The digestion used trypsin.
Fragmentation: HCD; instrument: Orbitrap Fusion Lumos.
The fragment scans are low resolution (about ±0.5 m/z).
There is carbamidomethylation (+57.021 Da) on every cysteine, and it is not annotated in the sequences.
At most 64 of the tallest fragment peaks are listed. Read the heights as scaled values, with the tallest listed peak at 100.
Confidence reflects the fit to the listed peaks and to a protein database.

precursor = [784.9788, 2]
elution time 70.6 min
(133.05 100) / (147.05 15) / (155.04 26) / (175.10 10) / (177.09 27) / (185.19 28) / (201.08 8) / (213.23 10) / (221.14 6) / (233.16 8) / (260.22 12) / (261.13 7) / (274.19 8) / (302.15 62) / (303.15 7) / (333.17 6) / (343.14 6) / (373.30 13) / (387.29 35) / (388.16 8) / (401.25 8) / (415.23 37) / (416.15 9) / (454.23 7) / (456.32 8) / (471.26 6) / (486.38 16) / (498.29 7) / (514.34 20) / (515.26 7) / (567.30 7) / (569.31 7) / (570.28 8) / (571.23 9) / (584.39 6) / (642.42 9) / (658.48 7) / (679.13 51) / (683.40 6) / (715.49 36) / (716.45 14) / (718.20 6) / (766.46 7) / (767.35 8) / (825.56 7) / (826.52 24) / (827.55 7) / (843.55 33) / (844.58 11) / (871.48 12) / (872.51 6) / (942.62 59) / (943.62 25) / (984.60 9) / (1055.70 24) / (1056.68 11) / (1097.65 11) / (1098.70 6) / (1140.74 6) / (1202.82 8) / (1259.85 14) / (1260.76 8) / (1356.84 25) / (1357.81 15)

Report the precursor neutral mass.
Neutral mass = 2 × (m/z − 1.00728) = 1567.943 Da.

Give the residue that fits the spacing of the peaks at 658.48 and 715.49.
The spacing comes out at 57.01. That corresponds to glycine (G), residue mass 57.02.

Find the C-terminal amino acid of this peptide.
Lysine, i.e. K.

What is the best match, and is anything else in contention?
VIPGFIVQGGDILLK
Confidence: firm
Alternative assignments: nothing close

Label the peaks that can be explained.
- 147.05: y1
- 260.22: y2
- 373.30: y3
- 486.38: y4
- 658.48: y6
- 715.49: y7
- 843.55: y8
- 942.62: y9
- 1055.70: y10
- 1202.82: y11
- 1259.85: y12
- 1356.84: y13
- 679.13: y13++
- 213.23: b2
- 514.34: b5
- 584.39: y5-NH3
- 825.56: y8-H2O
- 185.19: a2
- 826.52: y8-NH3 or a8
- 515.26: b5 13C
- 716.45: y7 13C
- 844.58: y8 13C
- 943.62: y9 13C
- 1056.68: y10 13C
- 1260.76: y12 13C
- 1357.81: y13 13C